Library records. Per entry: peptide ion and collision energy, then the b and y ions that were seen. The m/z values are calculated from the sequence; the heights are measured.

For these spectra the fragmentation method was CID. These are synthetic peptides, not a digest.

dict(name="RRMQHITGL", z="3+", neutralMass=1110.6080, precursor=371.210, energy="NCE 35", MZ=[132.102, 157.108, 189.123, 270.661, 286.658, 290.171, 313.210, 334.690, 355.187, 400.210, 403.255, 411.729, 444.250, 462.253, 478.261, 490.764, 540.314, 572.309, 668.373, 709.367, 822.452], rel_int=[9, 1, 21, 1, 1, 8, 3, 1, 14, 1, 2, 38, 1, 53, 1, 100, 1, 2, 1, 1, 1], assignment=["y1", "b2 2+", "y2", "y5 2+", "b4 2+", "y3", "b2", "y6 2+", "b5 2+", "y7 2+", "y4", "b6 2+", "b3", "b7 2+", "y8 2+", "b8 2+", "y5", "b4", "y6", "b5", "b6"])

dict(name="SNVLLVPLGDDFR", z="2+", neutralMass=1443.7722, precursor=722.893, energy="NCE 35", MZ=[301.151, 322.187, 410.203, 414.235, 437.214, 516.280, 527.319, 552.241, 572.822, 609.263, 622.356, 626.387, 679.377, 819.400, 836.524, 893.545, 918.468, 1008.572, 1031.552, 1123.599, 1144.636, 1243.704, 1270.668], rel_int=[4, 3, 1, 4, 1, 2, 15, 2, 3, 28, 6, 46, 2, 100, 4, 2, 25, 1, 10, 2, 4, 1, 2], assignment=["b3", "y2", "y7 2+", "b4", "y3", "y9 2+", "b5", "y4", "y10 2+", "y5", "y11 2+", "b6", "y12 2+", "y7", "b8", "b9", "y8", "b10", "y9", "b11", "y10", "y11", "b12"])

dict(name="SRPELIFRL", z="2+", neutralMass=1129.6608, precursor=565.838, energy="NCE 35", MZ=[244.140, 274.681, 288.203, 292.164, 331.223, 341.193, 348.706, 395.745, 422.240, 435.271, 444.271, 470.236, 500.290, 522.322, 548.355, 583.320, 661.440, 696.404, 790.482, 843.472, 887.535, 999.573, 1043.636], rel_int=[28, 1, 2, 1, 1, 2, 1, 1, 1, 11, 20, 22, 40, 6, 25, 10, 35, 30, 5, 15, 100, 1, 1], assignment=["b2", "y4 2+", "y2", "b5 2+", "y5 2+", "b3", "b6 2+", "y6 2+", "b7 2+", "y3", "y7 2+", "b4", "b8 2+", "y8 2+", "y4", "b5", "y5", "b6", "y6", "b7", "y7", "b8", "y8"])

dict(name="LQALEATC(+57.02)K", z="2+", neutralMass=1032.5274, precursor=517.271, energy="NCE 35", MZ=[147.113, 242.150, 304.639, 307.143, 313.187, 361.181, 396.700, 408.191, 426.271, 460.729, 479.228, 555.314, 608.271, 626.351, 721.355, 727.398, 792.392, 887.429, 920.451], rel_int=[1, 30, 1, 2, 14, 1, 1, 5, 5, 7, 9, 3, 18, 2, 22, 1, 100, 1, 1], assignment=["y1", "b2", "y5 2+", "y2", "b3", "y6 2+", "y7 2+", "y3", "b4", "y8 2+", "y4", "b5", "y5", "b6", "y6", "b7", "y7", "b8", "y8"])

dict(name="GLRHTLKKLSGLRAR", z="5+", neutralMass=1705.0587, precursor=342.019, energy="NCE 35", MZ=[134.757, 155.429, 164.111, 171.113, 172.452, 175.119, 189.112, 191.459, 220.470, 226.806, 232.640, 246.156, 258.164, 258.174, 283.164, 286.685, 300.863, 312.203, 327.214, 330.201, 339.706, 343.561, 349.898, 381.256, 386.743, 402.257, 403.753, 414.938, 450.791, 460.625, 464.273, 467.801, 487.644, 511.323, 514.838, 550.353, 565.320, 571.380, 572.363, 596.370, 621.904, 659.395, 678.405, 690.433, 806.500], rel_int=[1, 2, 1, 3, 1, 8, 1, 1, 2, 3, 12, 2, 11, 11, 6, 15, 23, 20, 15, 100, 1, 1, 3, 17, 55, 4, 15, 33, 19, 2, 8, 4, 1, 1, 9, 1, 1, 2, 1, 1, 1, 1, 3, 1, 1], assignment=["y3 3+", "b4 3+", "b3 2+", "b2", "y4 3+", "y1", "b5 3+", "y5 3+", "y6 3+", "b6 3+", "b4 2+", "y2", "y7 3+", "y4 2+", "b5 2+", "y5 2+", "y8 3+", "b8 3+", "b3", "y6 2+", "b6 2+", "y9 3+", "b9 3+", "y10 3+", "y7 2+", "y3", "b7 2+", "y11 3+", "y8 2+", "y12 3+", "b4", "b8 2+", "b13 3+", "b14 3+", "y9 2+", "y14 3+", "b5", "y10 2+", "y5", "b11 2+", "y11 2+", "y6", "b6", "y12 2+", "b7"])

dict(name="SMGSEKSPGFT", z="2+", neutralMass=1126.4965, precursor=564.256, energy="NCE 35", MZ=[219.080, 267.134, 276.101, 324.155, 354.155, 363.133, 383.193, 402.681, 421.208, 431.192, 455.219, 492.176, 504.726, 508.240, 520.740, 620.271, 636.335, 707.303, 765.378, 804.356, 852.410, 861.377, 909.431, 1008.445], rel_int=[7, 4, 3, 1, 1, 5, 1, 1, 30, 3, 6, 7, 100, 12, 3, 5, 11, 30, 12, 1, 6, 10, 50, 13], assignment=["b2", "y2", "b3", "y3", "b7 2+", "b4", "y7 2+", "b8 2+", "y4", "b9 2+", "y9 2+", "b5", "b10 2+", "y5", "y10 2+", "b6", "y6", "b7", "y7", "b8", "y8", "b9", "y9", "b10"])

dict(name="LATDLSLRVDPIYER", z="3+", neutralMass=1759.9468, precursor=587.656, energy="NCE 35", MZ=[175.119, 185.128, 234.116, 286.176, 304.162, 339.184, 401.203, 435.756, 446.232, 467.225, 485.290, 514.287, 524.283, 542.803, 580.825, 591.330, 601.319, 624.341, 647.872, 677.362, 680.883, 714.403, 729.404, 738.396, 788.920, 792.389, 793.925, 824.439, 870.504, 891.457, 969.573, 1047.558, 1084.600, 1160.642, 1294.737, 1360.758, 1457.800], rel_int=[8, 5, 1, 3, 2, 9, 9, 9, 2, 7, 8, 11, 12, 15, 9, 1, 3, 11, 4, 30, 18, 5, 3, 19, 100, 5, 14, 15, 2, 4, 1, 1, 2, 1, 1, 1, 1], assignment=["y1", "b2", "y3 2+", "b3", "y2", "y5 2+", "b4", "b8 2+", "y7 2+", "y3", "b9 2+", "b5", "y8 2+", "b10 2+", "y9 2+", "b11 2+", "b6", "y10 2+", "b12 2+", "y5", "y11 2+", "b7", "b13 2+", "y12 2+", "y13 2+", "y6", "b14 2+", "y14 2+", "b8", "y7", "b9", "y8", "b10", "y9", "b12", "y11", "b13"])

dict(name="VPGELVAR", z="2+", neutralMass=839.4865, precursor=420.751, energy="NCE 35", MZ=[175.119, 197.128, 229.658, 246.156, 254.150, 294.179, 322.690, 345.224, 371.216, 383.193, 458.309, 496.277, 587.351, 595.345, 644.373, 666.382, 741.425], rel_int=[1, 5, 1, 2, 1, 1, 1, 4, 100, 3, 8, 2, 3, 1, 27, 1, 10], assignment=["y1", "b2", "y4 2+", "y2", "b3", "y5 2+", "y6 2+", "y3", "y7 2+", "b4", "y4", "b5", "y5", "b6", "y6", "b7", "y7"])

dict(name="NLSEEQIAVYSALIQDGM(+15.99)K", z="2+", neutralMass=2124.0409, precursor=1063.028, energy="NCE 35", MZ=[315.166, 351.170, 444.209, 466.197, 489.750, 571.282, 573.251, 594.255, 656.334, 701.310, 707.339, 814.394, 820.423, 841.427, 885.431, 891.460, 949.464, 978.492, 984.500, 1006.006, 1141.556, 1147.563, 1234.595, 1240.624, 1305.632, 1311.661, 1418.716, 1424.745, 1531.800, 1552.804, 1659.859, 1681.847, 1774.886, 1810.889, 1831.907, 1897.921, 1978.943], rel_int=[1, 3, 1, 9, 1, 1, 2, 21, 1, 7, 26, 20, 25, 1, 16, 24, 11, 61, 38, 2, 100, 24, 11, 37, 8, 66, 16, 13, 18, 7, 5, 4, 3, 1, 1, 1, 1], assignment=["b3", "y3", "b4", "y4", "y9 2+", "y10 2+", "b5", "y5", "y12 2+", "b6", "y6", "b7", "y7", "y15 2+", "b8", "y8", "y17 2+", "y9", "b9", "y18 2+", "y10", "b10", "b11", "y11", "b12", "y12", "b13", "y13", "b14", "y14", "b15", "y15", "b16", "y16", "b17", "y17", "b18"])

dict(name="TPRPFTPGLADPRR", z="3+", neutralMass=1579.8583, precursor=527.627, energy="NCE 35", MZ=[166.114, 175.119, 178.108, 199.108, 214.640, 272.154, 300.169, 307.672, 331.220, 350.692, 355.209, 364.214, 392.725, 399.219, 427.730, 428.273, 441.251, 452.262, 484.272, 491.775, 519.790, 543.300, 565.309, 577.304, 599.330, 613.836, 614.337, 700.378, 703.881, 727.421, 740.413, 784.442, 797.430, 854.452, 881.495, 967.536, 982.543, 1038.573, 1153.600, 1226.664], rel_int=[1, 13, 1, 1, 100, 6, 1, 1, 1, 1, 2, 2, 1, 2, 3, 10, 8, 1, 6, 3, 3, 2, 1, 1, 2, 17, 17, 7, 8, 6, 1, 1, 1, 4, 2, 1, 1, 1, 33, 1], assignment=["y2 2+", "y1", "b3 2+", "b2", "y3 2+", "y4 2+", "b5 2+", "y5 2+", "y2", "b6 2+", "b3", "y6 2+", "y7 2+", "b7 2+", "b8 2+", "y3", "y8 2+", "b4", "b9 2+", "y9 2+", "b10 2+", "y4", "y10 2+", "b11 2+", "b5", "y11 2+", "y5", "b6", "b13 2+", "y6", "y13 2+", "y7", "b7", "b8", "y8", "b9", "y9", "b10", "b11", "y11"])

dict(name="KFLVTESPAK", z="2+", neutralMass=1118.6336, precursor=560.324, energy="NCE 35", MZ=[218.150, 276.171, 295.189, 315.203, 366.200, 389.255, 402.235, 403.226, 422.742, 451.753, 487.271, 488.323, 496.277, 531.277, 589.371, 632.325, 718.413, 731.393, 805.445, 844.477, 902.498, 973.535, 991.546], rel_int=[1, 10, 1, 8, 1, 8, 27, 5, 1, 1, 1, 17, 1, 7, 3, 43, 18, 39, 9, 72, 1, 14, 100], assignment=["y2", "b2", "b5 2+", "y3", "y7 2+", "b3", "y4", "b7 2+", "y8 2+", "b8 2+", "b9 2+", "b4", "y9 2+", "y5", "b5", "y6", "b6", "y7", "b7", "y8", "b8", "b9", "y9"])

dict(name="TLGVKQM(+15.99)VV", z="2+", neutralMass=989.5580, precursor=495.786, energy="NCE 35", MZ=[215.139, 217.155, 250.166, 272.160, 360.210, 364.190, 371.229, 387.713, 388.720, 437.247, 445.262, 499.324, 620.344, 627.382, 719.412, 774.418, 776.433, 873.486, 889.518], rel_int=[29, 11, 1, 6, 1, 3, 21, 13, 14, 71, 12, 1, 33, 5, 4, 22, 100, 9, 1], assignment=["b2", "y2", "b5 2+", "b3", "y6 2+", "y3", "b4", "b7 2+", "y7 2+", "b8 2+", "y8 2+", "b5", "y5", "b6", "y6", "b7", "y7", "b8", "y8"])

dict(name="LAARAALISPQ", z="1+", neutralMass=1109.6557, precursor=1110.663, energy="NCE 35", MZ=[331.161, 412.267, 444.245, 483.304, 554.341, 557.329, 628.366, 667.425, 699.404, 780.509, 855.505, 867.541, 926.542, 964.594, 997.579], rel_int=[2, 29, 1, 12, 17, 1, 2, 42, 1, 70, 13, 81, 29, 100, 8], assignment=["y3", "b4", "y4", "b5", "b6", "y5", "y6", "b7", "y7", "b8", "y8", "b9", "y9", "b10", "y10"])

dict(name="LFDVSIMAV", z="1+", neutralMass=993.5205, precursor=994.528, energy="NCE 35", MZ=[320.164, 376.187, 433.248, 475.255, 520.280, 562.287, 619.348, 675.371, 734.375, 806.412, 877.449, 881.444], rel_int=[1, 4, 2, 4, 6, 4, 2, 49, 4, 43, 100, 1], assignment=["y3", "b3", "y4", "b4", "y5", "b5", "y6", "b6", "y7", "b7", "b8", "y8"])